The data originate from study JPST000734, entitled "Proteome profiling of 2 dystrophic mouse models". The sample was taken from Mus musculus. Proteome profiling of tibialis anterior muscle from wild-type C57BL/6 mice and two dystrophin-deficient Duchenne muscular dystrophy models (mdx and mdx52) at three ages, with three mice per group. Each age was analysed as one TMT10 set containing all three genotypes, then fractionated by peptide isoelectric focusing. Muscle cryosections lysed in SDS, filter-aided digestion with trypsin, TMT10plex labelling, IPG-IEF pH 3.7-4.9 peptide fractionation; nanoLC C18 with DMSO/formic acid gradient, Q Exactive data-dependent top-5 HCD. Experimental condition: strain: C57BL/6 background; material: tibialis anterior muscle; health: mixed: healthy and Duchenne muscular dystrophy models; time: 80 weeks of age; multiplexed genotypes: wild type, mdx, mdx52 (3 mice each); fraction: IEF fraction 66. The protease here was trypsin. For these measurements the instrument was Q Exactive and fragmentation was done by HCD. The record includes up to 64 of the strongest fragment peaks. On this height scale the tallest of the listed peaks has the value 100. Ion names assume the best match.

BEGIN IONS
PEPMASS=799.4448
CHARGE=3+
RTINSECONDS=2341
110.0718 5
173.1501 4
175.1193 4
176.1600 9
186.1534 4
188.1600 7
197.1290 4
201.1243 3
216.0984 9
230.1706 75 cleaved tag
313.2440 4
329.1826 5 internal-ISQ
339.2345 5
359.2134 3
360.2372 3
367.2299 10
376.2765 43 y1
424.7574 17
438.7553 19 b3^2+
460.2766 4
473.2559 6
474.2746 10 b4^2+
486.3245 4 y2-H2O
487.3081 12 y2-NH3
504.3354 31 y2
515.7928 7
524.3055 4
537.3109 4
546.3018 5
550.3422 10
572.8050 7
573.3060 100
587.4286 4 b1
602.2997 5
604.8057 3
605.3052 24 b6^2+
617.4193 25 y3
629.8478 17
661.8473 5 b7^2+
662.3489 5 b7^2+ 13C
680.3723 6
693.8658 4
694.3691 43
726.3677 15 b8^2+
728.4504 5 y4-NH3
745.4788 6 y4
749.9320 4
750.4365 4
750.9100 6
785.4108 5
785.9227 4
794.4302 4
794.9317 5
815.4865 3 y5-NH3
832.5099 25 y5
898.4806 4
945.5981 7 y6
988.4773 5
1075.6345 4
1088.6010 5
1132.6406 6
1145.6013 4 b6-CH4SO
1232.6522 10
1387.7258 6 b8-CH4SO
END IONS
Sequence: (tmt)-K(tmt)C(cam)EAM(ox)DLEISQLQK(tmt) (secure, 99%)
PTMs: a TMT 6/10/11-plex tag on the N-terminus, a TMT 6/10/11-plex tag on K1, carbamidomethylation on C2, oxidation on M5 and a TMT 6/10/11-plex tag on K14
Molecular formula: C94[13C]12H181N22[15N]3O32S2
Calculated mass: 2395.3060 Da
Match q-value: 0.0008
Protein: Guanylate-binding protein 7 (Gbp7, Q91Z40)
Neutral mass: 2395.313 Da